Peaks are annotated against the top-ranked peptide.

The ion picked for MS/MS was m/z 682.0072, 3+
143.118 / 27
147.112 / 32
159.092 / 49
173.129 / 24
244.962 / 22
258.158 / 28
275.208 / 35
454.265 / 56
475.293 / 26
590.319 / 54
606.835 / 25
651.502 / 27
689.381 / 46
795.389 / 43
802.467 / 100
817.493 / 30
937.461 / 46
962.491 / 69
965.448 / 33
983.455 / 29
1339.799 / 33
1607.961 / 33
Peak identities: 147.112 = y1; 275.208 = y2; 475.293 = y4; 590.319 = y5; 689.381 = y6; 802.467 = y7; 962.491 = y8; 937.461 = y16^2; 795.389 = b7; 983.455 = b9; 965.448 = b9-H2O; 143.118 = a2; 159.092 = imm. W
Sequence: VAWVSHDSTVC(cam)LVDAEKK
Probability: 0.99
Intensity explained: 68%
Cleavages seen: 10 of 17
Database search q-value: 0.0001
Taxon: Rattus norvegicus

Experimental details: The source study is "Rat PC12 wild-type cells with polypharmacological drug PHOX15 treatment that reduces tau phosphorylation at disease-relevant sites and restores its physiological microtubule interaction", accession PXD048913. Taxon: Rattus norvegicus. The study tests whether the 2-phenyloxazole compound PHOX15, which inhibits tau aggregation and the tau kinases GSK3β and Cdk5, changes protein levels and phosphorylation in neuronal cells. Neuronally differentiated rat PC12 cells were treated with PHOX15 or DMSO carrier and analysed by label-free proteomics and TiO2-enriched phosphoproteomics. The digestion used trypsin. Source instrument: Q Exactive.